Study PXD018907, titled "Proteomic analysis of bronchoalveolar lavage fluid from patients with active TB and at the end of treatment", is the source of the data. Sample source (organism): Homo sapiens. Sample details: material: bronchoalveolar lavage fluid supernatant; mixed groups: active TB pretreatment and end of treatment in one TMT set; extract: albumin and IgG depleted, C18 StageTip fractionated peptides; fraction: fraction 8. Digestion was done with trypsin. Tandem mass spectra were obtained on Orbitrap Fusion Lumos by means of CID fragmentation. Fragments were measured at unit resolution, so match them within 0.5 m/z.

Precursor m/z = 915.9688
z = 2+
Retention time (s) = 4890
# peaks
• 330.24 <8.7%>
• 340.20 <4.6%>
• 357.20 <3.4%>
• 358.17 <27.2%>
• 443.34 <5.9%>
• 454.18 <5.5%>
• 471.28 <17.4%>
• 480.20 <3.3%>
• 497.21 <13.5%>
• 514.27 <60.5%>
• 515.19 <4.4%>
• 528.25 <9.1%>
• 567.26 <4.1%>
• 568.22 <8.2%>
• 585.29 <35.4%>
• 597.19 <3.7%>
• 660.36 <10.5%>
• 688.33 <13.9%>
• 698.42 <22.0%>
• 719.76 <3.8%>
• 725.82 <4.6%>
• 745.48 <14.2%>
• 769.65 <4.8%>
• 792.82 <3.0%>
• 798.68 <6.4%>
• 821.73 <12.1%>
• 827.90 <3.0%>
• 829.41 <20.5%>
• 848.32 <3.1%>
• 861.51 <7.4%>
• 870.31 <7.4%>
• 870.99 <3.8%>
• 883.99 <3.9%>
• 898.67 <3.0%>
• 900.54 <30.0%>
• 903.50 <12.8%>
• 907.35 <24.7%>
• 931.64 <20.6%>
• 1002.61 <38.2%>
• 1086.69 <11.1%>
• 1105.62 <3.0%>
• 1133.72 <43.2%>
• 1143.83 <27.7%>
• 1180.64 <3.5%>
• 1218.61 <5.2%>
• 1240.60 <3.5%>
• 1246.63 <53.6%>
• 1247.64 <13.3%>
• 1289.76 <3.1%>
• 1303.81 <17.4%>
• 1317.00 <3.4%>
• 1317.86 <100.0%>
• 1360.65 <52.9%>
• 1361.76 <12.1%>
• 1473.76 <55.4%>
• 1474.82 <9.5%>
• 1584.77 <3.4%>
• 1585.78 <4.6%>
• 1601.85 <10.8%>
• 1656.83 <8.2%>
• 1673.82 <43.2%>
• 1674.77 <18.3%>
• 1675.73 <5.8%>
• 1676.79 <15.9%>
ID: (+229.16)-QLGC(+57.02)GWAMLAPGNAR
How sure: 99%
Modified residues: a TMT 6/10/11-plex tag on the N-terminus and carbamidomethylation on C4
Molecular formula: C76[13C]4H128N23[15N]O21S2
Mass error: -0.1 ppm
Share of listed intensity explained: 81%
Bond coverage: 12 of 14
Organism: Homo sapiens
Measured neutral mass: 1829.923 Da
Identified fragments: 514.27: y5 | 585.29: y6 | 698.42: y7 | 829.41: y8 | 900.54: y9 | 1086.69: y10 | 1143.83: y11 | 1303.81: y12 | 1360.65: y13 | 1473.76: y14 | 358.17: b1 | 471.28: b2 | 528.25: b3 | 688.33: b4 | 745.48: b5 | 931.64: b6 | 1002.61: b7 | 1133.72: b8 | 1246.63: b9 | 1317.86: b10 | 1585.78: b13 | 1656.83: b14 | 497.21: y5-NH3 | 567.26: y6-H2O | 568.22: y6-NH3 | 454.18: b2-NH3 | 330.24: a1 | 443.34: a2 | 660.36: a4 | 903.50: a6 | 1105.62: a8 | 1218.61: a9 | 1289.76: a10 | 907.35: precursor-H2O^2 | 515.19: y5 M+1 | 1247.64: b9 M+1 | 1361.76: y13 M+1 | 1474.82: y14 M+1